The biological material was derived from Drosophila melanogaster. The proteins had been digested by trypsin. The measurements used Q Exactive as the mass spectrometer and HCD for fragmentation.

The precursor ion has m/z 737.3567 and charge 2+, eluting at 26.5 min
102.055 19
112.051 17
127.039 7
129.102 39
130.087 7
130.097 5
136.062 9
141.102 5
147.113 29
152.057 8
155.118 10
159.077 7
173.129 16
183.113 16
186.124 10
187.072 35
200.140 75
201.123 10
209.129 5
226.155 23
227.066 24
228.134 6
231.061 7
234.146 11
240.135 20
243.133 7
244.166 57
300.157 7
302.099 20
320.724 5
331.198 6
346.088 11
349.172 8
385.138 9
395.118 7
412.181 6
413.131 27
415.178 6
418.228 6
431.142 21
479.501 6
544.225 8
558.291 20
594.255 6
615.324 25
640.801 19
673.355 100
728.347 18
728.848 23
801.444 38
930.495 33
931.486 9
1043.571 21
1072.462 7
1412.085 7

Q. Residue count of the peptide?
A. It contains 14 residues.

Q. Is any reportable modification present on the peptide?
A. None.

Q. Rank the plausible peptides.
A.
#1 EDGELEKPSASSPK - 99%

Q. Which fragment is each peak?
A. y1 (147.113) | y2 (244.166) | y3 (331.198) | y4 (418.228) | y7 (673.355) | y8 (801.444) | y9 (930.495) | y10 (1043.571) | y12++ (615.324) | b3 (302.099) | b4 (431.142) | b5 (544.225) | y1-H2O (129.102) | y1-NH3 (130.087) | y2-H2O (226.155) | y6-H2O (558.291) | b2-H2O (227.066) | b4-H2O (413.131) | a1 (102.055) | prec-H2O++ (728.347) | prec-NH3++ (728.848) | int. SA (159.077) | int. GE (187.072) | int. EL (243.133) | int. GEL (300.157)

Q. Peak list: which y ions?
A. y1, y2, y3, y4, y7, y8, y9, y10 and y12.